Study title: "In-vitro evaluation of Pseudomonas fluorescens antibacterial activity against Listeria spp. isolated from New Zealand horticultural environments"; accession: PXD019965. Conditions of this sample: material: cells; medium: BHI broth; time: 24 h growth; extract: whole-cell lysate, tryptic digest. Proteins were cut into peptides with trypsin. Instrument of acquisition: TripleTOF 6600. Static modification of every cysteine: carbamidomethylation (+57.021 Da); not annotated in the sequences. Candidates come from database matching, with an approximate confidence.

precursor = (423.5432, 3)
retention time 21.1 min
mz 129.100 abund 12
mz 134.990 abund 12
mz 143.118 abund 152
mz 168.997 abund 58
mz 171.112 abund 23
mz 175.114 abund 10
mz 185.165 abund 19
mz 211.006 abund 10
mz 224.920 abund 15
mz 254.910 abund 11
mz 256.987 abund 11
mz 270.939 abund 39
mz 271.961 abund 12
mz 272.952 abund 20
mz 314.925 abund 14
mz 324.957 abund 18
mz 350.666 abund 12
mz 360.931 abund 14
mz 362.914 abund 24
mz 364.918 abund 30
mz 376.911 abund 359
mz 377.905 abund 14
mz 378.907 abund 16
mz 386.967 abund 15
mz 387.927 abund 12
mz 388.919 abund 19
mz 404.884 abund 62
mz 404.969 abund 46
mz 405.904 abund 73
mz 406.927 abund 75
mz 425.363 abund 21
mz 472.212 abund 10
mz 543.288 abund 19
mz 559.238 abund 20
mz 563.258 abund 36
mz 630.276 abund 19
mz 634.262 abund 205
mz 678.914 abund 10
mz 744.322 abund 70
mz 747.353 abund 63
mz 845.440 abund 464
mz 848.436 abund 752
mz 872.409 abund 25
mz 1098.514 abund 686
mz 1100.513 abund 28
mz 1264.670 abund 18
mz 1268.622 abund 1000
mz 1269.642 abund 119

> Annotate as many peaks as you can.
143.118 a(2), 171.112 b(2), 472.212 y(3), 559.238 y(4), 630.276 y(5), 744.322 y(6), 872.409 y(7), 1098.514 y(9)

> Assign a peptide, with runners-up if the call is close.
GIPEKNASCHR 99%